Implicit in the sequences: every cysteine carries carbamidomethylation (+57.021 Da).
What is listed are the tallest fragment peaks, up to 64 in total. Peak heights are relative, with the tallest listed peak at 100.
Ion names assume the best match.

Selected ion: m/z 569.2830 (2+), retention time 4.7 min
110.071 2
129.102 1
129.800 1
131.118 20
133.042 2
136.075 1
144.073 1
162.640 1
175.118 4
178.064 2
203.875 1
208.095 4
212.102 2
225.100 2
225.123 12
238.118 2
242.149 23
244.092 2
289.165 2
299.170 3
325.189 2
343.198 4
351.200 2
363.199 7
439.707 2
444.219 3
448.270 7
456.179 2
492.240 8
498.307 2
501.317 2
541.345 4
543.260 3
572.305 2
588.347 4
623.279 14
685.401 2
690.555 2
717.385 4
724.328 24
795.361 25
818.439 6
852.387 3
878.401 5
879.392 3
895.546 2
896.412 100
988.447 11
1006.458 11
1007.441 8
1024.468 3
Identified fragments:
175.118 → y1 +R
363.199 → y3 +TS
492.240 → y4 +E
623.279 → y5 +M
724.328 → y6 +T
795.361 → y7 +A
896.412 → y8 +T
1024.468 → y9 +Q
242.149 → b2 +LQ
343.198 → b3 +T
878.401 → y8-H2O
879.392 → y8-NH3
439.707 → y8-H2O++
1006.458 → y9-H2O
1007.441 → y9-NH3
225.123 → b2-NH3
325.189 → b3-H2O
Match: LQTATMETSR (99%)
Modified residues: none
Precursor mass error: +1.6 ppm
Bonds covered: 8 of 9
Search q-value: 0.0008
Neutral mass: 1136.551 Da
Order not fixed by the main ion series: T8-S9

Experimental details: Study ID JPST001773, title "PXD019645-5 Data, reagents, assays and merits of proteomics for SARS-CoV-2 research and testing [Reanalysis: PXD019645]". Cell lysate digested and fractionated offline (about 48 fractions); fractions analysed by LC-MS/MS on an Orbitrap Fusion Lumos, processed with MaxQuant. Digestion: trypsin. Acquired on Orbitrap Fusion Lumos.